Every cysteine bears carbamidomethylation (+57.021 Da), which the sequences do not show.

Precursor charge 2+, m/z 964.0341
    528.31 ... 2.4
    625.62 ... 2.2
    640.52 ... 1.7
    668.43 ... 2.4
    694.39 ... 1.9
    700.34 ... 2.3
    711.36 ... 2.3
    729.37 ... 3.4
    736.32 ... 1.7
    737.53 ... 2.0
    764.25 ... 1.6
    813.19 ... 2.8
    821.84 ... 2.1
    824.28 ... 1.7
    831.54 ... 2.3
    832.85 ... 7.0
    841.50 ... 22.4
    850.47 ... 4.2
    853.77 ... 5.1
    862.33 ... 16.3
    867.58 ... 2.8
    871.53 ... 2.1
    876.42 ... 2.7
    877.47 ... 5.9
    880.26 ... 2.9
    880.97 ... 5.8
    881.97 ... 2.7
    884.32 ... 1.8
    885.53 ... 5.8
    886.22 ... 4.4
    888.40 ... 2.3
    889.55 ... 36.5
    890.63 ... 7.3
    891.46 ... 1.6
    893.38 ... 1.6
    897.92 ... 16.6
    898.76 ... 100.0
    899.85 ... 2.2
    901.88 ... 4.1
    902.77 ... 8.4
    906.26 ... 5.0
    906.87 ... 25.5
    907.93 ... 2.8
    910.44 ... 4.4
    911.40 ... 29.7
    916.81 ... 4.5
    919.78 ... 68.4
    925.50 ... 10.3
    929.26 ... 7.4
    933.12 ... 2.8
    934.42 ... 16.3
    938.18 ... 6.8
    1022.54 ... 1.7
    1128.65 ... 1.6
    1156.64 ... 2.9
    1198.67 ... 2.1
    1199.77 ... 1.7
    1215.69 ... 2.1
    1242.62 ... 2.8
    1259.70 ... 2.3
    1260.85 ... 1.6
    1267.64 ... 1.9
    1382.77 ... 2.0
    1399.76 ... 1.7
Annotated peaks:
528.31: y5
729.37: y7
885.53: y8
1259.70: y12
906.87: y17^2
668.43: b6
888.40: b8
1198.67: b11
1399.76: b13
919.78: b17^2
711.36: y7-H2O
867.58: y8-H2O
925.50: y9-NH3
1242.62: y12-NH3
871.53: b8-NH3
1382.77: b13-NH3
897.92: y17-H2O^2 or y17-NH3^2
1199.77: b11 M+1
1260.85: y12 M+1
Candidate: DIIGIRGYPGRSNPKGRA, 99%
Mass error: -0.6 ppm; Bonds covered: 7 of 17; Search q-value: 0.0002; Source protein: Lysine--tRNA ligase, cytoplasmic (krs1, Q9UUE6); Residues: 179-196; Protein's organism: Schizosaccharomyces pombe; Residues whose order the peaks leave open: I2-R6, G7-Y8, P9-G10, S12-N13, P14-R17

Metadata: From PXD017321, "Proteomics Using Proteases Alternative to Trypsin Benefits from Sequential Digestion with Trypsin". Source organism: Schizosaccharomyces pombe OY26. Recorded for this sample: strain: oy26; material: whole cell lysate; extract: in-gel digest with AspN. The protease here was Asp-N. Spectra from LTQ Orbitrap Elite, fragmentation method CID. Fragment masses are of low resolution, good to about 0.5 m/z.